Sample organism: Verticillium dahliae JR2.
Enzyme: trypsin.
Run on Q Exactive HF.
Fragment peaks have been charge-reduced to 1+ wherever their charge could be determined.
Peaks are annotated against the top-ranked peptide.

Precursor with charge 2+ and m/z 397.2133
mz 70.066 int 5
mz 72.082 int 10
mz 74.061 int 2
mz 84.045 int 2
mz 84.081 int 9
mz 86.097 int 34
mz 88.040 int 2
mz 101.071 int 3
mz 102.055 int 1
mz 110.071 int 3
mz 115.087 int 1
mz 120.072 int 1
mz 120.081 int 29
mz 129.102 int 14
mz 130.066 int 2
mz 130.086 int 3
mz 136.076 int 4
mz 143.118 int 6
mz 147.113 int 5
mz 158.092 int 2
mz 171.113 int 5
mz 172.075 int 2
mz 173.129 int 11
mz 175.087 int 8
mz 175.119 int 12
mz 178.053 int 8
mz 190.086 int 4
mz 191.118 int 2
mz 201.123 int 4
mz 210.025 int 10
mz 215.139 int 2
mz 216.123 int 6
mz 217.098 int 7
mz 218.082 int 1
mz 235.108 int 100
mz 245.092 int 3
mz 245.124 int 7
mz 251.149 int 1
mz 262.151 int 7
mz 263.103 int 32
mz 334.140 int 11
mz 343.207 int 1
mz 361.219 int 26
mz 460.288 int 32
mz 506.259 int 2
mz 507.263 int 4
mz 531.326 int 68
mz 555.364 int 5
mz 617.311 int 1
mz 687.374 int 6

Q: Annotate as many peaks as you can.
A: 235.108 is a2 | 531.326 is y5 | 460.288 is y4 | 263.103 is b2 | 120.081 is F immonium | 361.219 is y3 | 175.119 is y1 | 334.140 is b3 | 72.082 is V immonium | 245.124 is y2-NH3 | 262.151 is y2 | 143.118 is int(AV-CO) | 171.113 is int(AV) | 245.092 is b2-H2O | 158.092 is y1-NH3 | 88.040 is a1 | 343.207 is y3-H2O

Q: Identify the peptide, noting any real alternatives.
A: DFAVVSR - very strong, 99%